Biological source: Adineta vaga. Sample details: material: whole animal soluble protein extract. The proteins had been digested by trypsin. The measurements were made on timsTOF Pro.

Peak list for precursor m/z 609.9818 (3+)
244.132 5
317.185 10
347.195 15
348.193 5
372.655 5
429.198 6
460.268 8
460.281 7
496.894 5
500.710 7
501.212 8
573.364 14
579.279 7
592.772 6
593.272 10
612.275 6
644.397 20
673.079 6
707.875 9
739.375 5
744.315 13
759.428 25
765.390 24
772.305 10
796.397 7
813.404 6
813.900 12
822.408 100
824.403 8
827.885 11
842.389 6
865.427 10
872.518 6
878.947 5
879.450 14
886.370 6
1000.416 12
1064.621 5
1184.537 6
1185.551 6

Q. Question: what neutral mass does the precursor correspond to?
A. 1826.924 Da, where the mass equals 3 times (m/z − 1.00728).

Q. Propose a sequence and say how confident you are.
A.
* AINDRPEC[Carbamidomethyl]LDALIEAK (confidence 99%)

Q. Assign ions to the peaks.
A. 347.195 [y3 +EAK]; 460.281 [y4 +I]; 573.364 [y5 +L]; 644.397 [y6 +A]; 759.428 [y7 +D]; 872.518 [y8 +L]; 707.875 [y12(2+)]; 765.390 [y13(2+) +D]; 822.408 [y14(2+) +N]; 878.947 [y15(2+) +I]; 796.397 [b7]; 1184.537 [b10 +C[Carbamidomethyl]LD]; 592.772 [b10(2+)]; 813.404 [y14-H2O(2+)]; 813.900 [y14-NH3(2+)]

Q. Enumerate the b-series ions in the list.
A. b7 and b10.

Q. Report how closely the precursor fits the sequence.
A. Error in ppm: +2.1 (calculated m/z 609.9805).

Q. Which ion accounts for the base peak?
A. m/z 822.408 is assigned as y14(2+), that is, the last 14 residues (NDRPECLDALIEAK), charge 2+.

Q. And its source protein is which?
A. Uncharacterized protein (IZO911_LOCUS24513, A0A814UUW6, Adineta steineri), residues 148 to 163 (not unique: other genes encoding it, 3).